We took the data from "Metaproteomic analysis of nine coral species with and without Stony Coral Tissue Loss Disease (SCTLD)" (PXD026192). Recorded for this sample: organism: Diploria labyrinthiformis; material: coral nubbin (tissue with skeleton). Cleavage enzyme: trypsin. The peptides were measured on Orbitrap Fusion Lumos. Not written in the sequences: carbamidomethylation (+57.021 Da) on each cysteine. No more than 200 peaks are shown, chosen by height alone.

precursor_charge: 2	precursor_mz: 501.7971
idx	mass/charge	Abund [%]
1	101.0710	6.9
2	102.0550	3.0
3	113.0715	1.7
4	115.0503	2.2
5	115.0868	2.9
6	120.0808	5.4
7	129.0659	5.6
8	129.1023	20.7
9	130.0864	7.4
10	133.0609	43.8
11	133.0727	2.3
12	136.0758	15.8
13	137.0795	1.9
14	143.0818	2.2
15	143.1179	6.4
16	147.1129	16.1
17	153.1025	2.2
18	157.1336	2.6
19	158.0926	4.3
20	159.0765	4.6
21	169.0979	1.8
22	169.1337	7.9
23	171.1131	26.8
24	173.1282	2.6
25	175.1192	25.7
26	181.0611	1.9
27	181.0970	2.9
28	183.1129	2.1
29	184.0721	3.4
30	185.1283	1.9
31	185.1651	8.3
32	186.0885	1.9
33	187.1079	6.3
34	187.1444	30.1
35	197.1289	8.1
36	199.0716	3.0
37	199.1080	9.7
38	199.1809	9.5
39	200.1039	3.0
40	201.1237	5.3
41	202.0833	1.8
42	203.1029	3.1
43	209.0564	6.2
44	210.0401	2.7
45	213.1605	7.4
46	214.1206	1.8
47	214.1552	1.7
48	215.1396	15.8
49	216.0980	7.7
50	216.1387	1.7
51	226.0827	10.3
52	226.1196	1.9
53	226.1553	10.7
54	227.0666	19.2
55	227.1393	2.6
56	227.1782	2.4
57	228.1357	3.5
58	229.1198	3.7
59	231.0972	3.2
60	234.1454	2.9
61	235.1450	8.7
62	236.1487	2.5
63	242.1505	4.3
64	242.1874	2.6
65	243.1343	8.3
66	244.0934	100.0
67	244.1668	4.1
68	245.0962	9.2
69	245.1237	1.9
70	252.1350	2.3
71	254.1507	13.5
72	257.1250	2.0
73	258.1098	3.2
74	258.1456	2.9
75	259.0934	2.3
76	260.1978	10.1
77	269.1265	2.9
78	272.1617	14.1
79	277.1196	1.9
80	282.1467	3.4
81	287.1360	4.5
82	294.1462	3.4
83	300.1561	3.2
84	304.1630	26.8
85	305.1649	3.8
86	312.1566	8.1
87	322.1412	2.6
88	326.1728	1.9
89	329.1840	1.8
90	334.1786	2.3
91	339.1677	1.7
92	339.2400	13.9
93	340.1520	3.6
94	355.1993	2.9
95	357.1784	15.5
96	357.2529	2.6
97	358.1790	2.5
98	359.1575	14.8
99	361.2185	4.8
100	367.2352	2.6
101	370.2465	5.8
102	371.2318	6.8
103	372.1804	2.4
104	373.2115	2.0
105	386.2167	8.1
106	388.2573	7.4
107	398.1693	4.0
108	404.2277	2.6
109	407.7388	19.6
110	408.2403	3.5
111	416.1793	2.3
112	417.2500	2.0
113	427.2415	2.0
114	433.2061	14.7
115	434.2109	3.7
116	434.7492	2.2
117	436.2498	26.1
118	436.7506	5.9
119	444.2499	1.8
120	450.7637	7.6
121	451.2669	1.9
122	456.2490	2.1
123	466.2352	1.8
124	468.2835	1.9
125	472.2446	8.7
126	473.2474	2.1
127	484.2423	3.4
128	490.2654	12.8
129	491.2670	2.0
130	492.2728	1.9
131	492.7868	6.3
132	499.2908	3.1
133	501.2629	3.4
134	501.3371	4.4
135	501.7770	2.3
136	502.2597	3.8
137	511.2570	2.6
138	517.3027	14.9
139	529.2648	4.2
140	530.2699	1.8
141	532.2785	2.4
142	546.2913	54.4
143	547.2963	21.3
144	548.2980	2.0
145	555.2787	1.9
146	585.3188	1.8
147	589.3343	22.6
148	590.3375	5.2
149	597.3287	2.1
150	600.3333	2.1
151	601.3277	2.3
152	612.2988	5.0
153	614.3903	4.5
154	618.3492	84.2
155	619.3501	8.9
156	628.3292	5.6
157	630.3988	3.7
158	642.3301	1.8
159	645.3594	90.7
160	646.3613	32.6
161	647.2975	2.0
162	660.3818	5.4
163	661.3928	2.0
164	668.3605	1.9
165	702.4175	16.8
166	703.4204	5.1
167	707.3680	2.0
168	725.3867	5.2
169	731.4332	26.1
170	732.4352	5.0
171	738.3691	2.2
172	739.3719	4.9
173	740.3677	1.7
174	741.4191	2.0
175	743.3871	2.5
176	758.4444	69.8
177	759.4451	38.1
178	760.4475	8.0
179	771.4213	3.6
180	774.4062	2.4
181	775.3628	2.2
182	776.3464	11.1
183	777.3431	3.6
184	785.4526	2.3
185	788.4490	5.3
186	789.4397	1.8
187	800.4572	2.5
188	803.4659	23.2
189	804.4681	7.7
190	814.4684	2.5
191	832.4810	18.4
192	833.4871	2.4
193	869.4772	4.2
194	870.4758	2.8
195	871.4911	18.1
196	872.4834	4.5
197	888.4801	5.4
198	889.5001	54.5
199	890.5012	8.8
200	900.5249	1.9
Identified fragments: 147.1129 y1 +K, 260.1978 y2 +L, 388.2573 y3 +Q, 517.3027 y4 +E, 618.3492 y5 +T, 731.4332 y6 +I, 832.4810 y7 +T, 889.5001 y8 +G, 171.1131 b2 +LG, 272.1617 b3 +T, 129.1023 y1-H2O, 130.0864 y1-NH3, 242.1874 y2-H2O, 370.2465 y3-H2O, 371.2318 y3-NH3, 499.2908 y4-H2O, 600.3333 y5-H2O, 601.3277 y5-NH3, 814.4684 y7-H2O, 407.7388 y7-H2O^2, 871.4911 y8-H2O, 872.4834 y8-NH3, 436.2498 y8-H2O^2, 153.1025 b2-H2O, 254.1507 b3-H2O, 367.2352 b4-H2O, 468.2835 b5-H2O, 597.3287 b6-H2O, 725.3867 b7-H2O, 143.1179 a2, 244.1668 a3, 492.7868 parent-H2O^2, 359.1575 internal-TEQ, 373.2115 internal-GTIT, 472.2446 internal-ITEQ, 101.0710 imm(Q), 102.0550 imm(E), 408.2403 y7-H2O^2 13C, 436.7506 y8-H2O^2 13C, 473.2474 internal-ITEQ 13C, 619.3501 y5 13C, 732.4352 y6 13C, 833.4871 y7 13C, 890.5012 y8 13C
Candidates:
* LGTITEQLK	very high, 99%
Modifications: none
Elemental formula: C44H79N11O15
Calculated mass: 1001.5757 Da
Precursor error: +3.9 ppm
Intensity explained: 30%
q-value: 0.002
Residues the ladder does not order: none